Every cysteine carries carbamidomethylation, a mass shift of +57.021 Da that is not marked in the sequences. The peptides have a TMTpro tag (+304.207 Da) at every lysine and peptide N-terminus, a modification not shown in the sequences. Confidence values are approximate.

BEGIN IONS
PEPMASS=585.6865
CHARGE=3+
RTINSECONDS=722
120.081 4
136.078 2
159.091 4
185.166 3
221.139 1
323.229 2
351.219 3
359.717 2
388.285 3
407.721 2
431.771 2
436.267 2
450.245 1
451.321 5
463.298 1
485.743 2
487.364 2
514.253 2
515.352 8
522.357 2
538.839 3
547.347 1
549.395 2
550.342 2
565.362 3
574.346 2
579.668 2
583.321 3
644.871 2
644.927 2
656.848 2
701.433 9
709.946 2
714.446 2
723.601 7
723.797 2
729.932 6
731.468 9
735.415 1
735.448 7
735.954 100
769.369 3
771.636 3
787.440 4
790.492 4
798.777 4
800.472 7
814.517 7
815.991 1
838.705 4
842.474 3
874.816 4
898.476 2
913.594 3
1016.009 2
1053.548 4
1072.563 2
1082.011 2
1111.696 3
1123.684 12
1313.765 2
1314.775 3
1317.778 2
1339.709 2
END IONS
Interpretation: PLWLVYNNK [probable]
Mods: only the fixed ones | Elemental formula: C72[13C]14H133N15[15N]4O19 | Mass error: +0.0 ppm | Matched intensity: 14% | Source protein: Phosphatidylinositol 4,5-bisphosphate 3-kinase catalytic subunit beta isoform (PIK3CB, P42338) | Residues: 785-793 | Observed mass: 1754.038 Da | Residues whose order the peaks leave open: P1-L2, Y6-N7
Explained peaks:
Imm-Y 136.078
Imm-W 159.091
y1 451.321
b2 515.352
y2 565.362
b3 701.433
b4 814.517
y4 842.474
b5 913.594

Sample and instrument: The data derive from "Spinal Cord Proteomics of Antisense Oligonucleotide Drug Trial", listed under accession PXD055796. The sample is from Homo sapiens. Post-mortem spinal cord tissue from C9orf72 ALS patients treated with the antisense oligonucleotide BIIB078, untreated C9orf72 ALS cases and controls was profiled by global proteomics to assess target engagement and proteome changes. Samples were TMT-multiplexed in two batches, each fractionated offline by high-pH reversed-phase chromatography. Sample details: run type: fraction series; material: spinal cord tissue; extract: high-pH reversed-phase peptide fraction; fraction: 55. Cleavage enzyme: trypsin. The peptide ions were fragmented by HCD; the mass spectrometer was Orbitrap Astral.